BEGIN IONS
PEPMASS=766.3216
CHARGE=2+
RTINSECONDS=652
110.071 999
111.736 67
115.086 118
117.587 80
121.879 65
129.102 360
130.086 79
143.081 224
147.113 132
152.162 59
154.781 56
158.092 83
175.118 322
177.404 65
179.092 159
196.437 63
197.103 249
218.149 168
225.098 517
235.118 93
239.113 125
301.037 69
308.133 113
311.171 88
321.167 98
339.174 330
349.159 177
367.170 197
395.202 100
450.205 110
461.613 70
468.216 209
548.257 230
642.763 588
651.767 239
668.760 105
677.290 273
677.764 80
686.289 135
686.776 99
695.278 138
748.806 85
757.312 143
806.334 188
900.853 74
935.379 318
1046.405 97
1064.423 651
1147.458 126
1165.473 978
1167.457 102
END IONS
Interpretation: AASHTEEEEMNQR [confident, 99%]
Mods: none; Share of listed intensity explained: 75%; Backbone bonds with an ion: 9 of 12; Source protein: Uncharacterized protein (NITMOv2_2386, A0A0K2GCW2); Position in protein: 5-17; Organism: Nitrospira moscoviensis; Neutral mass: 1530.629 Da
Fragment annotation: 110.071 Imm-H, 115.086 a2, 143.081 b2, 158.092 y1-NH3, 175.118 y1, 197.103 internal SH-CO, 225.098 internal SH, 239.113 internal HT, 339.174 a4, 349.159 b4-H2O, 367.170 b4, 450.205 b5-H2O, 468.216 b5, 548.257 y4, 642.763 y10-H2O^2+, 651.767 y10^2+, 677.290 y5, 686.776 y11-NH3^2+, 695.278 y11^2+, 757.312 p-H2O^2+, 806.334 y6, 935.379 y7, 1046.405 y8-H2O, 1064.423 y8, 1147.458 y9-H2O, 1165.473 y9

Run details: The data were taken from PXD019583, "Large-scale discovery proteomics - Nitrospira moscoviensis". The sample is from Nitrospira moscoviensis. Sample conditions: run type: fraction series; strain: M-1; genome: NZ_CP011801.1; material: cells; medium: NOB mineral salts medium with nitrite; setting: membrane bioreactor, steady state; extract: soluble protein fraction, high pH reversed-phase fractionated; fraction: high pH fraction 1. Peptides were produced with trypsin as the protease. For these measurements the instrument was Q Exactive.